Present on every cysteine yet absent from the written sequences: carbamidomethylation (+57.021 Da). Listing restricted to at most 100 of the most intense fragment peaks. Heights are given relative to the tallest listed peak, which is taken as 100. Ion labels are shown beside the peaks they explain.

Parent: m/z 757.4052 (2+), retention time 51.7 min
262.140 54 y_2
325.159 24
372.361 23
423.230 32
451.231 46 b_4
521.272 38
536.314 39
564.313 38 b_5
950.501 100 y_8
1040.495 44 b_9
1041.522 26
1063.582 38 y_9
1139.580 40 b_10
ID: VVDHIYANQVIDK [very likely]
Modifications: none
Share of listed intensity explained: 66%
Cleavages seen: 5 of 12
Taxon: Hypsibius exemplaris

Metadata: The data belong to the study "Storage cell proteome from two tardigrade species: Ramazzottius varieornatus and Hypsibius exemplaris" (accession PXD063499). Species in the dataset: Ramazzottius varieornatus and Hypsibius exemplaris. Sample conditions: material: storage cells; treatment: starved 48 h. Enzymatic digestion was performed using trypsin. Fragmentation: HCD; instrument: Orbitrap Exploris 480.